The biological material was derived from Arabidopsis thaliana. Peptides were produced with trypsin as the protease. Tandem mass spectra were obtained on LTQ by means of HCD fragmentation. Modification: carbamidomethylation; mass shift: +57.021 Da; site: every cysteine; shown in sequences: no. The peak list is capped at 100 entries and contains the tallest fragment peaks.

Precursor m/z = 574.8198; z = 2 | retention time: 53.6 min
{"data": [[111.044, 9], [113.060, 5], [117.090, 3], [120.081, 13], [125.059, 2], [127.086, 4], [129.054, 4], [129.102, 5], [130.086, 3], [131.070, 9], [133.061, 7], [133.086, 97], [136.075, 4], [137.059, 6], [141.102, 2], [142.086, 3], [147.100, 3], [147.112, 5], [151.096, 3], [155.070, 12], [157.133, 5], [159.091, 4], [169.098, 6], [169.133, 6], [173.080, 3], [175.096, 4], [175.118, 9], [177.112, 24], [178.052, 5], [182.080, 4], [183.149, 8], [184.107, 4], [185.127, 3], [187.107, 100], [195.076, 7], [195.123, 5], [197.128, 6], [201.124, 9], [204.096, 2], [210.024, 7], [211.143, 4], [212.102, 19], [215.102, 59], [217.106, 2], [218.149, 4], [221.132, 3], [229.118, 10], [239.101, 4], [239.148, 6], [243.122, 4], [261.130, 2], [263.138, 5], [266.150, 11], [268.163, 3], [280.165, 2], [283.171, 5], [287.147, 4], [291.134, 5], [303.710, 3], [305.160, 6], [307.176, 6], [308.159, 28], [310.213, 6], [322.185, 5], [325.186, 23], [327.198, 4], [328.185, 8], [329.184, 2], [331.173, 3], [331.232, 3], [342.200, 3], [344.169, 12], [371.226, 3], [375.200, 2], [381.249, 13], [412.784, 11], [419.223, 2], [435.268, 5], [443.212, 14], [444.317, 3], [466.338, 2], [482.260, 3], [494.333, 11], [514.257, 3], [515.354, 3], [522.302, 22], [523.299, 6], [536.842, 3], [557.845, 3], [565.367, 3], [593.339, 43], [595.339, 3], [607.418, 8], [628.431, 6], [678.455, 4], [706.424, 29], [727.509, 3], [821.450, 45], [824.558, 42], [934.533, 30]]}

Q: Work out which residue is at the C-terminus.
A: Arginine, written R.

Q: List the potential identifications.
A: DVLDIASIFR
Conf.: very high, 99%
Runners-up: nothing close

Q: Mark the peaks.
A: y(1) +R = 175.118, y(2) +F = 322.185, y(3) +I = 435.268, y(4) +S = 522.302, y(5) +A = 593.339, y(6) +I = 706.424, y(7) +D = 821.450, y(8) +L = 934.533, b(2) +DV = 215.102, b(3) +L = 328.185, b(4) +D = 443.212, y(2)-17 = 305.160, a(2) = 187.107, internal-LDI = 342.200, Imm-F = 120.081
Probably mixed in: NPLPVLAILAK (2+, m/z 574.87): y(1) = 147.112, b(2) = 212.102, y(2) = 218.149, b(3) = 325.186, y(3) = 331.232, y(4) = 444.317, y(5) = 515.354, y(7) = 727.509, y(8) = 824.558